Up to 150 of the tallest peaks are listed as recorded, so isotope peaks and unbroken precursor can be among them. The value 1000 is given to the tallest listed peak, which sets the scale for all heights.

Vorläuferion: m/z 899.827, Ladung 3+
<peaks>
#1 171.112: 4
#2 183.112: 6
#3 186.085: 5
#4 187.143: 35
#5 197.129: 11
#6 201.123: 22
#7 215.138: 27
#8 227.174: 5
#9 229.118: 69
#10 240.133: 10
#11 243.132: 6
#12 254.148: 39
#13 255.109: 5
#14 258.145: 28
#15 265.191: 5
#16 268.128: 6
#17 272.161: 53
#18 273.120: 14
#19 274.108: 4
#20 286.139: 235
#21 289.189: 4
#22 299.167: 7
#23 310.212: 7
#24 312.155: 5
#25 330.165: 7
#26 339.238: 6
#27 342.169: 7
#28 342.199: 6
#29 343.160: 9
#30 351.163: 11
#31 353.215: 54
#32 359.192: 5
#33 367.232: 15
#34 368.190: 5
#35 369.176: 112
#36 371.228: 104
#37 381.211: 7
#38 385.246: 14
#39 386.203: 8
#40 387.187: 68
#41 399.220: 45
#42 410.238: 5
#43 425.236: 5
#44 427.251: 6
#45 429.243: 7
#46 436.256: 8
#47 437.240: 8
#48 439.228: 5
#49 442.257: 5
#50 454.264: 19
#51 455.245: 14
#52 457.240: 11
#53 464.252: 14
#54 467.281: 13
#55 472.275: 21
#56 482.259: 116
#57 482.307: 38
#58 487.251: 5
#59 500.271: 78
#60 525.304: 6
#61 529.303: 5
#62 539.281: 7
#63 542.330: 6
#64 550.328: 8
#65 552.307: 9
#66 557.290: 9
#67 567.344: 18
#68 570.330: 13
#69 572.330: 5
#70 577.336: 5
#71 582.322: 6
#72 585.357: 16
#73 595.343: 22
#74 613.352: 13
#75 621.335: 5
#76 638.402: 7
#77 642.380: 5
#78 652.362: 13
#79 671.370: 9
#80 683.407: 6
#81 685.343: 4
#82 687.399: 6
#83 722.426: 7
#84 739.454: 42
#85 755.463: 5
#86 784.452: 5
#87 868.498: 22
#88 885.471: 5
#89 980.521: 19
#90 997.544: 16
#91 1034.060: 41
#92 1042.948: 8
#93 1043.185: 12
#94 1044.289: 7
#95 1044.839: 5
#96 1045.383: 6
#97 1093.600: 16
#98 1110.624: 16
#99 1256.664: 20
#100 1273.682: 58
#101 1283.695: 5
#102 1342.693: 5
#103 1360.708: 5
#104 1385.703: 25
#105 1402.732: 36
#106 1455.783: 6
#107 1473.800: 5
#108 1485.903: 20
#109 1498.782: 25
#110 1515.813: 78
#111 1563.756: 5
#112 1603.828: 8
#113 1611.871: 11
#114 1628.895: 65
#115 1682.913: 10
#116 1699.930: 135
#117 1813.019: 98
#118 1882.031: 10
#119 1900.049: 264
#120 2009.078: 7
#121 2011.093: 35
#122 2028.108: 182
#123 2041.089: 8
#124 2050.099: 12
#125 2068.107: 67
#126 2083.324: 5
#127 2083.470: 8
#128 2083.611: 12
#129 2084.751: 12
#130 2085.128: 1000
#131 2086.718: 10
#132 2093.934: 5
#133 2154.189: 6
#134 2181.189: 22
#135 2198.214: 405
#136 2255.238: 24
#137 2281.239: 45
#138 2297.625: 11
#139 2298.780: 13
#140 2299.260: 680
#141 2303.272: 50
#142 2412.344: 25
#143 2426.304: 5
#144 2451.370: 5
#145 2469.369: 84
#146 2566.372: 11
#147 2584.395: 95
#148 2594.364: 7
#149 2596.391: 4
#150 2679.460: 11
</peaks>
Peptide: IDGITIGQSLAILEYLEETRPIPR, secure, 99%
Calculated monoisotopic mass: 2696.4749 Da
Intensity explained: 85%
Cleavages seen: 21 of 23
Source protein: Maleylacetoacetate isomerase (Gstz1, P57113)
Taxon: Rattus norvegicus
Assigned peaks: 171.112 = internal GI | 186.085 = internal GQ | 187.143 = internal IT-CO | 197.129 = internal IT-H2O | 201.123 = a2 | 215.138 = internal IT | 227.174 = internal IL | 229.118 = b2 | 243.132 = internal LE | 254.148 = internal GIT-H2O | 255.109 = internal GQS-H2O | 258.145 = a3 | 268.128 = b3-H2O | 272.161 = internal GIT | 273.120 = internal GQS | 286.139 = b3 | 371.228 = a4 | 381.211 = b4-H2O | 385.246 = internal GITI | 386.203 = internal IGQS | 387.187 = internal DGIT | 399.220 = b4 | 427.251 = internal AILE | 472.275 = a5 | 482.259 = b5-H2O | 482.307 = y4 | 500.271 = b5 | 585.357 = a6 | 595.343 = b6-H2O | 613.352 = b6 | 638.402 = y5 | 652.362 = b7-H2O | 722.426 = y6-NH3 | 739.454 = y6 | 868.498 = y7 | 885.471 = b9 | 980.521 = y8-NH3 | 997.544 = y8 | 1034.060 = y18-H2O(2+) | 1093.600 = y9-NH3 | 1110.624 = y9 | 1256.664 = y10-NH3 | 1273.682 = y10 | 1283.695 = y23-H2O(2+) | 1385.703 = y11-NH3 | 1402.732 = y11 | 1498.782 = y12-NH3 | 1515.813 = y12 | 1611.871 = y13-NH3 | 1628.895 = y13 | 1699.930 = y14 | 1813.019 = y15 | 1882.031 = y16-H2O | 1900.049 = y16 | 2011.093 = y17-NH3 | 2028.108 = y17 | 2068.107 = y18-NH3 | 2085.128 = y18 | 2181.189 = y19-NH3 | 2198.214 = y19 | 2281.239 = y20-H2O | 2299.260 = y20 | 2412.344 = y21 | 2426.304 = b22 | 2451.370 = y22-H2O | 2469.369 = y22 | 2566.372 = y23-H2O | 2584.395 = y23

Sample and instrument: The sample was prepared from Rattus norvegicus. The sample: strain: Sprague-Dawley; material: liver tissue. The sample was digested using trypsin. Spectra from impact II.